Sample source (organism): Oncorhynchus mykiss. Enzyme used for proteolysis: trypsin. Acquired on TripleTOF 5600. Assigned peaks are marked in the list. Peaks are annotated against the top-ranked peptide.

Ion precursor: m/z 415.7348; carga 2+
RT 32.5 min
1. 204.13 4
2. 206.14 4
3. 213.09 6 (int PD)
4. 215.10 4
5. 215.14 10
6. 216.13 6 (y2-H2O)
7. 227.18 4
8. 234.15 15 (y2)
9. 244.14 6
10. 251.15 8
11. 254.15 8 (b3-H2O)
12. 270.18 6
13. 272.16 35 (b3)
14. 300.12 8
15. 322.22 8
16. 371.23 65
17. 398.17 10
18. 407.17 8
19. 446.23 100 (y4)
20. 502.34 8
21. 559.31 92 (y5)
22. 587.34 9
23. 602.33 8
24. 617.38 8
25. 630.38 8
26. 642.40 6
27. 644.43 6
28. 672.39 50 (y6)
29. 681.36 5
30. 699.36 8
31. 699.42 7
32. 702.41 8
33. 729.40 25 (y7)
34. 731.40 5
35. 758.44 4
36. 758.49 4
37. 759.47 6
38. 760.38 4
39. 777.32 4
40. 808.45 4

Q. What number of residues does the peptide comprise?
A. A total of 8 residues.

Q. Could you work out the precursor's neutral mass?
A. In daltons, 829.455, from (m/z − 1.00728) × 2.

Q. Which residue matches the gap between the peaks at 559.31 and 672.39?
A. Gap of 113.08 observed, consistent with residue mass 113.08 for leucine or isoleucine (L/I).

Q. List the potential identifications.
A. TGILPDSK
Certainty: very high
Could also be: none found

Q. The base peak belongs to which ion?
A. The ion y4 gives the peak at m/z 446.23; it corresponds to the last 4 residues (PDSK), charge 1+.

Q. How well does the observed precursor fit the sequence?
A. Compared with the calculated m/z (415.7345), the error amounts to +0.6 ppm.

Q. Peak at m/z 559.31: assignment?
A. At m/z 559.31 the ion is y5, which denotes the last 5 residues (LPDSK), charge 1+.